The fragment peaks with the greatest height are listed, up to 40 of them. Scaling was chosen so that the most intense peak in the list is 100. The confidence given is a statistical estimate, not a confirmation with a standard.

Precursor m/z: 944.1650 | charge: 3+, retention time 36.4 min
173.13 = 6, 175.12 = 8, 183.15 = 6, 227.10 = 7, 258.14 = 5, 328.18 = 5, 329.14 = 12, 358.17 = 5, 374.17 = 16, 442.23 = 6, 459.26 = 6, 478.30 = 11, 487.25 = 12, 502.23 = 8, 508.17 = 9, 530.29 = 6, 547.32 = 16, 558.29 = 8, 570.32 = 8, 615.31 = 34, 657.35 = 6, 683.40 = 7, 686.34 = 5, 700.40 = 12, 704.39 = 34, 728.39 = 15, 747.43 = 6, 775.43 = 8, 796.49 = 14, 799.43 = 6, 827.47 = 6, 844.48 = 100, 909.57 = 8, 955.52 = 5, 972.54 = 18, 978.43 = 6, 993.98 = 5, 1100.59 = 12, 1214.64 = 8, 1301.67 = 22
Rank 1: LKNDVILISDTGM[Oxidation]ISNQQPSITTGLR, 90%
Error: -6.2 ppm; Species: Flavobacterium johnsoniae; Order not fixed by the main ion series: L1-V5, S9-I14, S20-I21, T22-L25
Fragment annotation: [(175.12, "y1"), (328.18, "int DVI"), (329.14, "int NDV"), (358.17, "int KND"), (442.23, "int NDVI"), (530.29, "y5-17"), (547.32, "y5"), (570.32, "b5"), (683.40, "b6"), (747.43, "y7"), (796.49, "b7"), (844.48, "y8"), (909.57, "b8"), (955.52, "y9-17"), (972.54, "y9"), (1100.59, "y10"), (1214.64, "y11"), (1301.67, "y12")]

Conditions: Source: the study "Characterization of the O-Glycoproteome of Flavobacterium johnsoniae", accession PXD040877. In terms of species, the sample is from Flavobacterium johnsoniae UW101. Experimental condition: strain: UW101; material: soluble fraction; extract: SDS-PAGE gel bands, trypsin digest. The enzyme used for digestion was trypsin. Acquisition instrument: Orbitrap Fusion Lumos.